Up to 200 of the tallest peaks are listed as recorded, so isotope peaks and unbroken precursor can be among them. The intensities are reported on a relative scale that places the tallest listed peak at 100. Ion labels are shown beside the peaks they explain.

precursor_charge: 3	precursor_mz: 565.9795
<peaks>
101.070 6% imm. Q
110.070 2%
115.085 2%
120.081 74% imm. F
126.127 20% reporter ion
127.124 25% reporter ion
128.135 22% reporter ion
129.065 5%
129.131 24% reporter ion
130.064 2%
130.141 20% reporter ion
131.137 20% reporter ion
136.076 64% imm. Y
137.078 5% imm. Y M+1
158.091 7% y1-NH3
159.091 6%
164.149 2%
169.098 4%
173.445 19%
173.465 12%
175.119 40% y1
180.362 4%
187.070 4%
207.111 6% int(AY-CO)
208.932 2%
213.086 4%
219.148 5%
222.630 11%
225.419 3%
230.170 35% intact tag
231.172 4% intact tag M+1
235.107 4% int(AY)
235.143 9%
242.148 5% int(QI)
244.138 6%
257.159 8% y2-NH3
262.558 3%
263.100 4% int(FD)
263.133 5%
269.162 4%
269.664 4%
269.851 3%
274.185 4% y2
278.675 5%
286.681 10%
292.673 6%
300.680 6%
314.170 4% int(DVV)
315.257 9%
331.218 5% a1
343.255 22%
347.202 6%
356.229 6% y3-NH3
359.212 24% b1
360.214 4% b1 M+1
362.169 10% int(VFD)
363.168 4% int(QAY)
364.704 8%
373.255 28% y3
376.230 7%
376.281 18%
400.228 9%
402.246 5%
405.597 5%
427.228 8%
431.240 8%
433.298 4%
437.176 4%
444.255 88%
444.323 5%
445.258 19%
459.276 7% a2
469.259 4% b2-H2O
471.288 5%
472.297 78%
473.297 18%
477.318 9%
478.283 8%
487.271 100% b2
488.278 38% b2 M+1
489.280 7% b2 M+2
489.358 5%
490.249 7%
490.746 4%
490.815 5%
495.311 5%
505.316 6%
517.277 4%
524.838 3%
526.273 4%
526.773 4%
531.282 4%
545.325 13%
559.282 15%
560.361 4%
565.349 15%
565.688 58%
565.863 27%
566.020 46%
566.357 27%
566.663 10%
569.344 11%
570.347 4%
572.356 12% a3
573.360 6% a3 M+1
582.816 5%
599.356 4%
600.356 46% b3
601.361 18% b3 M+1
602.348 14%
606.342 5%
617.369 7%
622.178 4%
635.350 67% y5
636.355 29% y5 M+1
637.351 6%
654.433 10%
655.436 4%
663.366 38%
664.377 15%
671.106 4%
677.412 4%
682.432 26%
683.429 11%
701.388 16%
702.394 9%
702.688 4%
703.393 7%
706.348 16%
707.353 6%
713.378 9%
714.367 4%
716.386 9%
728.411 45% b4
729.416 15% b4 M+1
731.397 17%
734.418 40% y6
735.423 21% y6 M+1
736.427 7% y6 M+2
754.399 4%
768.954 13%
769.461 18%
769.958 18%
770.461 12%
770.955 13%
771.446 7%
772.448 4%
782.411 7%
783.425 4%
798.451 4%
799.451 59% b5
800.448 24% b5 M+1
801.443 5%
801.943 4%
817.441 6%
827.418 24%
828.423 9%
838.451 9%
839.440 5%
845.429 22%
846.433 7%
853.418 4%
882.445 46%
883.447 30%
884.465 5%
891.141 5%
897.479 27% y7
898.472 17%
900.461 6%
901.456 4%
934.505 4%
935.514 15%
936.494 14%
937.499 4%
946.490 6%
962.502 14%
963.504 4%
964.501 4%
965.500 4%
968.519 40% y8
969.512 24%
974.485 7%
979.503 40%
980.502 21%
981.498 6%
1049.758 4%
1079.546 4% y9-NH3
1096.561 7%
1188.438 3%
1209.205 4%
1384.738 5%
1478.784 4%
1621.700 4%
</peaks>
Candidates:
#1 (+229.16)-EQIQAYVFDVVR [very strong, 99%]
Elemental formula: C75[13C]4H123N18[15N]O22 | Precursor error: -1.6 ppm | Cleavages seen: 10 of 11 | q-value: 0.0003 | Protein match: Hypersensitive-induced response protein 4 (HIR4, Q9FHM7) | Observed mass: 1694.917 Da | Residues the ladder does not order: F8-D9

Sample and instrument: The analysed material came from Arabidopsis thaliana. Recorded for this sample: material: seedling. For digestion, trypsin was used. Spectra were recorded on Q Exactive using HCD fragmentation.